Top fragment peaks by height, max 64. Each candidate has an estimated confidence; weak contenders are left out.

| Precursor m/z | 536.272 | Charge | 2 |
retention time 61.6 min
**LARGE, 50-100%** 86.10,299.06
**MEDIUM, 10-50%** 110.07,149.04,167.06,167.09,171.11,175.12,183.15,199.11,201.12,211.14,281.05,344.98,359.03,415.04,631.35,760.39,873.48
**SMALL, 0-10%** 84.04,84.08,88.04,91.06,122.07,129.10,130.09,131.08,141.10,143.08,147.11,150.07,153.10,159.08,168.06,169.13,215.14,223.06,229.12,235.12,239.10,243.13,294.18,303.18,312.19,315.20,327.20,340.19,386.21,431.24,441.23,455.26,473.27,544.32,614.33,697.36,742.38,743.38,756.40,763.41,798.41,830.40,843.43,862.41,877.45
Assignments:
immonium E-H2O	84.04
immonium H	110.07
a1	167.09
y1	175.12
y7	763.41
y8	877.45
Top hit: (cam)-HNGVEFGVR
Assignment confidence: 0.20
Lower-ranked matches: H(cam)NGVEFGVR (0.10); another sequence or form (0.70)
Same sequence; the site is what is uncertain.

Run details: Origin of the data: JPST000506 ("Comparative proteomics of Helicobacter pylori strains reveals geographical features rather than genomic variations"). Conditions of this sample: organism: Helicobacter pylori. Digestion protease: trypsin.